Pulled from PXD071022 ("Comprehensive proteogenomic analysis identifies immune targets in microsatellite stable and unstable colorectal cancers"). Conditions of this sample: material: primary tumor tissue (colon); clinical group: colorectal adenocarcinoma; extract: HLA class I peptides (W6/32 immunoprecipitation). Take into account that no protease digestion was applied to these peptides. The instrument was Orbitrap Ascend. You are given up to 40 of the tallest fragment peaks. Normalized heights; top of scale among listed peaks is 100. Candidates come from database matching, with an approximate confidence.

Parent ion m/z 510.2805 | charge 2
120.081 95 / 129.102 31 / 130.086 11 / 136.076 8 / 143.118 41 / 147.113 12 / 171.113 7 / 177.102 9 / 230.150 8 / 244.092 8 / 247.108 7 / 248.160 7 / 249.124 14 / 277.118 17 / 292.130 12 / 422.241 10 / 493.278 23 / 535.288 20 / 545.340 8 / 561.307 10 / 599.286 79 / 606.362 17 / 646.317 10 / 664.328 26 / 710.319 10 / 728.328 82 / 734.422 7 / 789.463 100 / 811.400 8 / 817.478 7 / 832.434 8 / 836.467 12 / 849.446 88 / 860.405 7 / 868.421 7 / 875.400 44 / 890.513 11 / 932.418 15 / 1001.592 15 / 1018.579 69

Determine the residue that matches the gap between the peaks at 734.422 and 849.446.
The gap comes to 115.024. The residue that fits is aspartate (D), residue mass 115.027.

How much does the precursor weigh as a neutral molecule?
First m/z − 1.00728, then × 2: 1018.546 Da.

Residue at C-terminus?
The residue is lysine (K).

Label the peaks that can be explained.
y(1) +K = 147.113; y(3) +FQ = 422.241; y(4) +A = 493.278; y(5) +I = 606.362; y(6) +Q = 734.422; y(7) +D = 849.446; b(2) +AV = 171.113; y(1)-H2O = 129.102; y(1)-NH3 = 130.086; a(2) = 143.118; imm(F) = 120.081

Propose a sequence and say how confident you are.
AVDQIAFQK
Estimated confidence: 0.99

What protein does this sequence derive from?
Fanconi anemia group D2 protein (FANCD2, Q9BXW9), residues 69 to 77.

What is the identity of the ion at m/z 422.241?
The peak at m/z 422.241 belongs to y(3), i.e. the last 3 residues (FQK), charge 1+.

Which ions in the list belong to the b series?
b2.